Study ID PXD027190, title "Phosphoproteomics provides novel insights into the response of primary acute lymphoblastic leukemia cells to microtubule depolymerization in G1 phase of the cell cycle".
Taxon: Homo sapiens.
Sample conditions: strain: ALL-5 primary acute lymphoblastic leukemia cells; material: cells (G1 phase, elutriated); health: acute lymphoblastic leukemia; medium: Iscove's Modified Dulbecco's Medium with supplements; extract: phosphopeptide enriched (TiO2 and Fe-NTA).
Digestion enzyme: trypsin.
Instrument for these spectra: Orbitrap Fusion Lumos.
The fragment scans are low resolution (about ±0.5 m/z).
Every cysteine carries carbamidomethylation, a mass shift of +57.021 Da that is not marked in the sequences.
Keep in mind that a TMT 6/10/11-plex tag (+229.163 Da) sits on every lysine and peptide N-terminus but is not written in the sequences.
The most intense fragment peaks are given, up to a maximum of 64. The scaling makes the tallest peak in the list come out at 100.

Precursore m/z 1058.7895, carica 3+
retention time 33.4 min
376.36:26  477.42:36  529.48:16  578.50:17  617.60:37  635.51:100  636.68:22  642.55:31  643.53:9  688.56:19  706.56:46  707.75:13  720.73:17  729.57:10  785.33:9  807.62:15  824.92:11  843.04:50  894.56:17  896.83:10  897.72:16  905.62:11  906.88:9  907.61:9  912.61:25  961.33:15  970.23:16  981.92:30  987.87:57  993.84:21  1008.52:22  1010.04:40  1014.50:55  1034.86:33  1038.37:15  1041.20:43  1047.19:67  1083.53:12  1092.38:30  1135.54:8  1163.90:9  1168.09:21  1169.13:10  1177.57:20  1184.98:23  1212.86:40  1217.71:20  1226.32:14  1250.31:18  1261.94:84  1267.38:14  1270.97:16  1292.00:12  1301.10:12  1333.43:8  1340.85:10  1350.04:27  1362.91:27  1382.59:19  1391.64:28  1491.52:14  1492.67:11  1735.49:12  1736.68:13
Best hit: ALDISLS[Phospho]S[Phospho]GEEDEGDEEDSTAGTTK - 0.40; alternatively ALDIS[Phospho]LS[Phospho]SGEEDEGDEEDSTAGTTK - 0.40; alternatively ALDIS[Phospho]LSS[Phospho]GEEDEGDEEDSTAGTTK - 0.15
Same sequence; the site is what is uncertain.
Protein: pre-rRNA 2'-O-ribose RNA methyltransferase FTSJ3 (FTSJ3, Q8IY81)
Taxon: Homo sapiens
Ion assignments under the best match:
y1 376.36
y2 477.42
b3 529.48
y3 578.50
y4 635.51
y4 iso1 636.68
b4 642.55
b4 iso1 643.53
y5-H2O 688.56
y5 706.56
y5 iso1 707.75
y12++ 720.73
b5 729.57
y13++ 785.33
y6 807.62
y7 894.56
b14++ 896.83
b15-H3PO4++ 905.62
y15++ 906.88
b16-H3PO4++ 970.23
b16-H2O++ 1010.04
b17-H3PO4++ or y18-H3PO4++ 1034.86
y18++ or b17++ 1083.53
b18-H3PO4++ 1092.38
b19-H3PO4++ 1135.54
b22-H3PO4++ 1250.31
b21-H2O++ 1261.94
y21++ 1267.38
b21++ 1270.97
b23-H2O++ 1340.85